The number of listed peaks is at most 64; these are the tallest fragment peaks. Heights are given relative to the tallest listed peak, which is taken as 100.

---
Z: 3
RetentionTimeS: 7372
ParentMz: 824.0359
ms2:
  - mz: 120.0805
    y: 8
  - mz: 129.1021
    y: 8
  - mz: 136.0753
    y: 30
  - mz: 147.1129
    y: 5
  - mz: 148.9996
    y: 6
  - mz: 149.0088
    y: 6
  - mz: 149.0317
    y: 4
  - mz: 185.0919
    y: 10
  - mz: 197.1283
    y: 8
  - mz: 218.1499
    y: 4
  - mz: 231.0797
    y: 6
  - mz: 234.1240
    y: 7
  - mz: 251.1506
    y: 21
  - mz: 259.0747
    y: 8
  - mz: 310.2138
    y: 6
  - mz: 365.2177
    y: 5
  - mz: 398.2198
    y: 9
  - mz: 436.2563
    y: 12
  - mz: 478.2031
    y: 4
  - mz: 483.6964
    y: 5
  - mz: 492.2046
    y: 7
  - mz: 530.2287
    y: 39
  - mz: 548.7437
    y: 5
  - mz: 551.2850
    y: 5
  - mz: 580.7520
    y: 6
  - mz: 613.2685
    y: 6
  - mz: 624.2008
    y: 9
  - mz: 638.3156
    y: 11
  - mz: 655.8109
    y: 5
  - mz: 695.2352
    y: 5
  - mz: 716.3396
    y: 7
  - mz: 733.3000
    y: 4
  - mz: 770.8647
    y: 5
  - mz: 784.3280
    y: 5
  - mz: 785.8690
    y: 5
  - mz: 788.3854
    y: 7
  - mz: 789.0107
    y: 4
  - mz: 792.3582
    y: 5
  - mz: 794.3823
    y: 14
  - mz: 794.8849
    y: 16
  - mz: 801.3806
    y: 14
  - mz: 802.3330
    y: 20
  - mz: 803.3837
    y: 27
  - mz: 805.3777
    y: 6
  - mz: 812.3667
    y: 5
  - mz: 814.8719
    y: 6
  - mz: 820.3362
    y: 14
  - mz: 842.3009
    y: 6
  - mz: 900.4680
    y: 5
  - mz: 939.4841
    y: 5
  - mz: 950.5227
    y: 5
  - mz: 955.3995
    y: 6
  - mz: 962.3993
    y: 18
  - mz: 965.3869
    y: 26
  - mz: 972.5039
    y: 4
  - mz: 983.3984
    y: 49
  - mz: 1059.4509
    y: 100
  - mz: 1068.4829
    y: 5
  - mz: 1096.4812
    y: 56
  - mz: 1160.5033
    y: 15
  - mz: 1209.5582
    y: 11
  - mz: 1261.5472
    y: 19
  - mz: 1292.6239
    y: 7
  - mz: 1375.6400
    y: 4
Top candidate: LHFSC[Carboxymethyl]SSYLITTPC[Carboxymethyl]YSDAFAK (prob. 0.99)
Modifications: carboxymethylation on C5 and carboxymethylation on C14; Formula: C111H160N24O36S2; Bonds covered: 17 of 20; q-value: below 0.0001; Protein match: AP-3 complex subunit delta-1 (AP3D1, O14617); Residues: 1040-1060; Protein's organism: Homo sapiens; Measured neutral mass: 2469.086 Da; Residues the ladder does not order: L1-H2, S4-S6
Peak labels: 147.11 -> y(1), 218.15 -> y(2), 365.22 -> y(3), 436.26 -> y(4), 551.29 -> y(5), 638.32 -> y(6), 801.38 -> y(7), 962.40 -> y(8), 1059.45 -> y(9), 530.23 -> y(9) 2+, 1160.50 -> y(10), 580.75 -> y(10) 2+, 1261.55 -> y(11), 251.15 -> b(2), 398.22 -> b(3), 733.30 -> b(6), 820.34 -> b(7), 983.40 -> b(8), 492.20 -> b(8) 2+, 1096.48 -> b(9), 548.74 -> b(9) 2+, 1209.56 -> b(10), 655.81 -> b(11) 2+, 129.10 -> y(1)-H2O, 234.12 -> b(4)-H2O 2+, 965.39 -> b(8)-H2O, 955.40 -> a(8), 1068.48 -> a(9), 231.08 -> internal PC[Carboxymethyl]-CO, 259.07 -> internal PC[Carboxymethyl], 624.20 -> internal PC[Carboxymethyl]YSD, 695.24 -> internal PC[Carboxymethyl]YSDA, 120.08 -> Imm-F, 136.08 -> Imm-Y

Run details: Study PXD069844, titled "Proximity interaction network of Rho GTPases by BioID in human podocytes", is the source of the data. Sample source (organism): Homo sapiens. Experimental condition: material: immortalized podocytes, streptavidin pulldown; treatment: BioID bait Cdc42; genotype: wild type. Digestion protease: trypsin. Recorded on Orbitrap Fusion.